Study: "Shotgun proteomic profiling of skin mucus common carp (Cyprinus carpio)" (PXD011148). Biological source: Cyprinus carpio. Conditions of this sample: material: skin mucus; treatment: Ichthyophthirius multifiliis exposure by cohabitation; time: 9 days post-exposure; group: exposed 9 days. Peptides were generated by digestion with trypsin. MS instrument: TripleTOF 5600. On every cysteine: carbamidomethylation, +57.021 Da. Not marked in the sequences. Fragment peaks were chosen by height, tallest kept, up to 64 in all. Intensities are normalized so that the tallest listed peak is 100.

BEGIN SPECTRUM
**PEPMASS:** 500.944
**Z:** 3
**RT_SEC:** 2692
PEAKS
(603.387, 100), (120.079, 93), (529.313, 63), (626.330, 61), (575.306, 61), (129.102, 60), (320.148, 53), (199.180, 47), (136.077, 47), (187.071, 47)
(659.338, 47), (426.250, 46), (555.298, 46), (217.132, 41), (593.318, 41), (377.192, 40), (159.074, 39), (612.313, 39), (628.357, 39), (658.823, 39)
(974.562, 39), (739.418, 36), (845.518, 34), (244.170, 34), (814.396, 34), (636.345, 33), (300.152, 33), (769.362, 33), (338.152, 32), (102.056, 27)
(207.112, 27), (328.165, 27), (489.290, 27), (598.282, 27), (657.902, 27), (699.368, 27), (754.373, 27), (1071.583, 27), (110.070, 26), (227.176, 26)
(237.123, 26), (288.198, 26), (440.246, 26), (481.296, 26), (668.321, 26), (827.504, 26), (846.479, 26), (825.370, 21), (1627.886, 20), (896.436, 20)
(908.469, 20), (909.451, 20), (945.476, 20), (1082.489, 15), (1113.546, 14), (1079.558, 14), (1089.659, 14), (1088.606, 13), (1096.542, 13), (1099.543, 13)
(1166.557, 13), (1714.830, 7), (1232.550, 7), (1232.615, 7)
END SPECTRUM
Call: ADLLNEEITNLKK, high
Elemental formula: C65H113N17O23 | Matched intensity: 24% | Backbone bonds with an ion: 7 of 12 | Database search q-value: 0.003
Labelled peaks: 102.056 (E immonium); 129.102 (y1-H2O); 159.074 (a2); 187.071 (b2); 300.152 (b3); 603.387 (y5); 657.902 (y11++); 827.504 (y7-H2O); 845.518 (y7); 974.562 (y8); 1071.583 (y9-NH3); 1088.606 (y9); 1096.542 (b10-NH3); 1113.546 (b10)